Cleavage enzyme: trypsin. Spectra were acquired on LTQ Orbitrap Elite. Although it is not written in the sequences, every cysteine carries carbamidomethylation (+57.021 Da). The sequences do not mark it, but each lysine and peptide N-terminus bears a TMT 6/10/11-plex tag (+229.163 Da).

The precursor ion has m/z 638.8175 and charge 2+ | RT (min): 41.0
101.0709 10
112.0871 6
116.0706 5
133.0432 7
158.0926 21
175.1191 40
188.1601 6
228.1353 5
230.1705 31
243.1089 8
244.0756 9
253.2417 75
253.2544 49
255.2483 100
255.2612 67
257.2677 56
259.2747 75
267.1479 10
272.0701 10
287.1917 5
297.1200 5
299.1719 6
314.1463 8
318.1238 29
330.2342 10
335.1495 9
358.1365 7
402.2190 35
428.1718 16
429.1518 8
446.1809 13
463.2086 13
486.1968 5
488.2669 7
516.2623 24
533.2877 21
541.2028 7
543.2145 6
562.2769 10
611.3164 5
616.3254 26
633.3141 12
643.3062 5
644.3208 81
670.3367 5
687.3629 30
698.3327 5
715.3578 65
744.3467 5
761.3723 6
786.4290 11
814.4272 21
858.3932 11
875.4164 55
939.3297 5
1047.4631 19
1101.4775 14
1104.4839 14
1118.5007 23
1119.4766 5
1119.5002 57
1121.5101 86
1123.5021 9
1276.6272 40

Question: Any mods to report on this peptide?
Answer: The answer is no.

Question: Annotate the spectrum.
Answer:
mz,ion
175.1191,y1
335.1495,y2
463.2086,y3
562.2769,y4
633.3141,y5
761.3723,y6
875.4164,y7
287.1917,b1
402.2190,b2
516.2623,b3
644.3208,b4
715.3578,b5
814.4272,b6
158.0926,y1-NH3
318.1238,y2-NH3
446.1809,y3-NH3
744.3467,y6-NH3
858.3932,y7-NH3
698.3327,b5-NH3
488.2669,a3
616.3254,a4
687.3629,a5
786.4290,a6
1276.6272,precursor
299.1719,int. QAV
314.1463,int. NQA
358.1365,int. DNQ
101.0709,imm(Q)
112.0871,imm(R-NH3)
133.0432,imm(C(cam))
230.1705,whole tag

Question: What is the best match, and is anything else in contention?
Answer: GDNQAVQCR
ID confidence: secure, 99%

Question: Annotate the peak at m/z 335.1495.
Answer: It is y2 at m/z 335.1495: the last 2 residues (CR), charge 1+.

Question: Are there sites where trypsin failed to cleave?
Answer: Zero missed sites.